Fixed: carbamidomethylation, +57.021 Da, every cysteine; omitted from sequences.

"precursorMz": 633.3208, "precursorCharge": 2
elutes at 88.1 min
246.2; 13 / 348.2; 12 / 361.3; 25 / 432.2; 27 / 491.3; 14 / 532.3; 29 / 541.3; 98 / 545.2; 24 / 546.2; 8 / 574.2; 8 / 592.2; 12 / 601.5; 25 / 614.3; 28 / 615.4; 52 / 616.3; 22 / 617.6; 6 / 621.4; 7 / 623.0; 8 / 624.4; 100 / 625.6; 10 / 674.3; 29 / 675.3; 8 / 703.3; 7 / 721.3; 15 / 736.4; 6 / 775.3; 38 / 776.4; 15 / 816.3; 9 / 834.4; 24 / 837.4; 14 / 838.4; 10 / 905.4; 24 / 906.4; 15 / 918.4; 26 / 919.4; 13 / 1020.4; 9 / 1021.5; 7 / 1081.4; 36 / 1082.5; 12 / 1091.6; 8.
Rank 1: ALYE[Methyl]TELADAR
ID confidence: 0.90
Calculated monoisotopic mass: 1264.6299 Da; Share of listed intensity explained: 78%; Source protein: Lamin-B1 (Lmnb1, P14733); Protein positions: 81-91; Organism: Mus musculus; Precursor neutral mass: 1264.627 Da
Ions assigned: 624.4 precursor-H2O(2+), 541.3 y(9)(2+), 775.3 y(7), 1081.4 y(9), 532.3 y(9)-H2O(2+), 674.3 y(6), 432.2 y(4), 918.4 y(8), 361.3 y(3), 905.4 b(8), 834.4 b(7), 545.2 y(5), 721.3 b(6), 776.4 y(7) isotope, 906.4 b(8) isotope, 491.3 b(4), 919.4 y(8) isotope, 246.2 y(2), 348.2 b(3), 592.2 b(5), 1082.5 y(9) isotope, 816.3 b(7)-H2O, 1020.4 b(9), 574.2 b(5)-H2O, 546.2 y(5) isotope, 675.3 y(6) isotope, 1091.6 b(10), 703.3 b(6)-H2O, 1021.5 b(9) isotope

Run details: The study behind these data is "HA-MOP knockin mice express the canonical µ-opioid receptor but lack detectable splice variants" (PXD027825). The specimen is from Mus musculus. Sample details: material: brain HA immunoprecipitate, HA-MOP gel band; genotype: HA-MOP knock-in (HA-tagged Oprm1); treatment: etonitazene; dose: 30 µg/kg i.p; time: 30 min; extract: anti-HA immunoprecipitation, in-gel tryptic digest. Proteolytic enzyme: trypsin. How were the spectra acquired? On LTQ Orbitrap Velos, using CID. Fragment masses are of low resolution, good to about 0.5 m/z.